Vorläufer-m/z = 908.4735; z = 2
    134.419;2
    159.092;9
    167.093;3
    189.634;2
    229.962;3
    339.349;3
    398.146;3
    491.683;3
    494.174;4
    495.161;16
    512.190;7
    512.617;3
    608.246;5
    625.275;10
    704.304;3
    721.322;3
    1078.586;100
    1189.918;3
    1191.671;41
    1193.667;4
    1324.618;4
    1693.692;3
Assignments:
  1078.59 y10
  1191.67 y11 +L
  398.15 b3 +D[-18.0106]NW
  512.19 b4 +N
  625.28 b5 +I
  494.17 b4-18
  495.16 b4-17
  608.25 b5-17
  721.32 b6-17
  159.09 imm(W)
Peptide: D[-18.0106]NWNILPSLSYIGVSR (40%); alternatively other (60%)

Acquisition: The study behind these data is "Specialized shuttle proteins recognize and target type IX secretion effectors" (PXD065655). Biological source: Flavobacterium johnsoniae. Sample details: strain: CJ1827 (streptomycin-resistant derivative of ATCC 17061); material: cell lysate; medium: Casitone Yeast Extract (CYE); extract: anti-GFP co-immunoprecipitation after DSSO cross-linking. Digestion enzyme: trypsin. Analysis was carried out on Q Exactive Plus. Fragments with a clear isotope pattern were recalculated as singly charged ions.